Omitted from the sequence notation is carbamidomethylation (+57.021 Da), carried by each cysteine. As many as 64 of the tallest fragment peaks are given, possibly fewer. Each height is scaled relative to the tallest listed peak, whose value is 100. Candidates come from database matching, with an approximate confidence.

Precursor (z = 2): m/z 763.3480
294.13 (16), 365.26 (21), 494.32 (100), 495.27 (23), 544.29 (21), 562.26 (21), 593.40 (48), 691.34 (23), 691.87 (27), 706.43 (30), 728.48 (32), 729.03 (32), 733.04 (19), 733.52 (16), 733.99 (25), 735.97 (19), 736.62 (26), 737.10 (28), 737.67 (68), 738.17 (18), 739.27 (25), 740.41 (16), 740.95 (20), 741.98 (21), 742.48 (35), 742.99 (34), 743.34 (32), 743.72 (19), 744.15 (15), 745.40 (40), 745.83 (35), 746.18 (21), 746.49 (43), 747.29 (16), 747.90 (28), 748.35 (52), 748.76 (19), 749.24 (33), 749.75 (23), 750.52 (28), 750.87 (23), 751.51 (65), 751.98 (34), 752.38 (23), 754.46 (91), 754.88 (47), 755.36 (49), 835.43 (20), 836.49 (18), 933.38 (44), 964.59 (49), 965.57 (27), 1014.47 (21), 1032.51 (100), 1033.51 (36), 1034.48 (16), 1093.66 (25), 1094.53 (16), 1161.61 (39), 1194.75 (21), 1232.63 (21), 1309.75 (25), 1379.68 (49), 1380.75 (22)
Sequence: DTDTEEELVEAFK [99%]
Modified residues: none; Molecular formula: C65H100N14O28; Share of listed intensity explained: 44%; Cleavages seen: 11 of 12; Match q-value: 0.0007
Fragment assignments: y2 (294.13) | y3 (365.26) | y4 (494.32) | y5 (593.40) | y6 (706.43) | y7 (835.43) | y8 (964.59) | y9 (1093.66) | y10 (1194.75) | y11 (1309.75) | b5 (562.26) | b6 (691.34) | b8 (933.38) | b9 (1032.51) | b10 (1161.61) | b11 (1232.63) | b12 (1379.68) | b5-18 (544.29) | b9-18 (1014.47) | precursor-18^2 (754.46) | y4+i (495.27) | y8+i (965.57) | b9+i (1033.51) | y9+i (1094.53) | b12+i (1380.75)

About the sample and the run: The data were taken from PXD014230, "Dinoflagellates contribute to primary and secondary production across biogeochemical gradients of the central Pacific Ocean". Conditions of this sample: organism: marine plankton community; material: particulate biomass on filter; setting: 600 m depth; station: 5. Enzymatic digestion was performed using trypsin. The instrument in this experiment was Orbitrap Fusion. The fragment scans are low resolution (about ±0.5 m/z).